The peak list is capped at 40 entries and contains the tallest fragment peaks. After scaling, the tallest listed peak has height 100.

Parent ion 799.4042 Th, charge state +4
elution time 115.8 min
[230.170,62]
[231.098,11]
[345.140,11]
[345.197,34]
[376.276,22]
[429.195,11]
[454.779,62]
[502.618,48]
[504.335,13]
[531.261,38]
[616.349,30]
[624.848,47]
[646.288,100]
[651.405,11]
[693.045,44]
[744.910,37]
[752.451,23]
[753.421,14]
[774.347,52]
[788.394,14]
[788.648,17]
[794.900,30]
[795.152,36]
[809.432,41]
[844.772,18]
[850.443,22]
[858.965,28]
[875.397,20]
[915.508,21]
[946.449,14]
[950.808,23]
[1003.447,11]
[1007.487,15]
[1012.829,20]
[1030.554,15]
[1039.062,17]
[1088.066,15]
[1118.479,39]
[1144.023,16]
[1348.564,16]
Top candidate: [TMT6plex]-DGEDQTQDTELVETRPAGDRTFQK[TMT6plex]
Est. probability: 0.99
Mods: a TMT 6/10/11-plex tag on the N-terminus and a TMT 6/10/11-plex tag on K24 | Intensity explained: 90% | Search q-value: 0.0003 | Protein: HLA class I histocompatibility antigen, B alpha chain (HLA-B, P01889) | Residues: 244-267 | Species: Homo sapiens | Precursor neutral mass: 3193.588 Da | Residues whose order the peaks leave open: G2-E3, T9-E10, L11-E13, T14-R15, P16-D19
Fragment matches:
230.170	whole tag
231.098	TE internal
345.140	DQT internal
345.197	b1
376.276	y1
454.779	y5 2+
502.618	y11 3+
504.335	y2
531.261	b3
616.349	y14 3+
624.848	y9 2+
646.288	b4
651.405	y3
693.045	y16 3+
744.910	y11-NH3 2+
752.451	y4
753.421	y11 2+
774.347	b5
794.900	prec-H2O 4+
795.152	prec-NH3 4+
809.432	y12-NH3 2+
850.443	y20 3+
858.965	y13-NH3 2+
875.397	b6
915.508	y14-NH3 2+
950.808	y23 3+
1003.447	b7
1030.554	y16-NH3 2+
1039.062	y16 2+
1088.066	y17-NH3 2+
1118.479	b8
1144.023	b19 2+
1348.564	b10

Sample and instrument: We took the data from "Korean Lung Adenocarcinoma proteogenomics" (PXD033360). Sampled organism(s): Homo sapiens. Recorded for this sample: material: lung tissue; clinical group: never-smoker lung adenocarcinoma without EGFR or ALK alteration; extract: tryptic peptides, high-pH reversed-phase fraction, global proteome; fraction: 8. Proteolysis: trypsin. Instrument and fragmentation method: Q Exactive, HCD.